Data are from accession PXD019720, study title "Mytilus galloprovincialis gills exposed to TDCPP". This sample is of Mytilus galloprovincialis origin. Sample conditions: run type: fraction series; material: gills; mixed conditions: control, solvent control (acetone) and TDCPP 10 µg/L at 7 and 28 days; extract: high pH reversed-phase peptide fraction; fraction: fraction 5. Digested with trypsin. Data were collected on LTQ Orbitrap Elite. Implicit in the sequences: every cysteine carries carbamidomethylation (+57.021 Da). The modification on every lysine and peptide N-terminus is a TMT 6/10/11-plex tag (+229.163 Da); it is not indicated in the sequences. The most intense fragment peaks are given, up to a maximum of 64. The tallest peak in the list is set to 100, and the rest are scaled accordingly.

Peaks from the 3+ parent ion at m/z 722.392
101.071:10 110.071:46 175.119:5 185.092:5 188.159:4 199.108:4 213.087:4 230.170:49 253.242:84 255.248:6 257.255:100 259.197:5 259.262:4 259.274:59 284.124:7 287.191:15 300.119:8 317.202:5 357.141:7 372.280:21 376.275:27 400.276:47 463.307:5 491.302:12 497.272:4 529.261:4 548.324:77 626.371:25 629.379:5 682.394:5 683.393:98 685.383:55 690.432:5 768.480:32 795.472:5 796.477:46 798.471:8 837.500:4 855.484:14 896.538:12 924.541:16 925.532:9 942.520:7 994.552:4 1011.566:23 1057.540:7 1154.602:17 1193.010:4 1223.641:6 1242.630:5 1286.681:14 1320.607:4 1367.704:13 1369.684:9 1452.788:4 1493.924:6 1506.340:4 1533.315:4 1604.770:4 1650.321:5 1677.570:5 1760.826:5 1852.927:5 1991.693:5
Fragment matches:
| m/z | ion |
|---|---|
| 376.275 | y1 |
| 491.302 | y2 |
| 548.324 | y3 |
| 685.383 | y4 |
| 798.471 | y5 |
| 855.484 | y6 |
| 942.520 | y7 |
| 1057.540 | y8 |
| 1154.602 | y9 |
| 1369.684 | y11 |
| 287.191 | b1 |
| 400.276 | b2 |
| 626.371 | b4 |
| 683.393 | b5 |
| 796.477 | b6 |
| 924.541 | b7 |
| 1011.566 | b8 |
| 1223.641 | b10 |
| 1367.704 | b12 |
| 259.197 | a1 |
| 372.280 | a2 |
| 768.480 | a6 |
| 896.538 | a7 |
| 185.092 | int. SP |
| 213.087 | int. PD |
| 284.124 | int. PEG |
| 300.119 | int. SPD |
| 357.141 | int. PDSG |
| 101.071 | immonium Q |
| 110.071 | immonium H |
| 230.170 | tag ion |
Proposed peptide: GLPEGIQSPDSGIHGDK
How sure: 99%
Also possible: none
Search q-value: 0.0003; Protein match: Uncharacterized protein (MGAL_10B060904, A0A8B6ECQ5)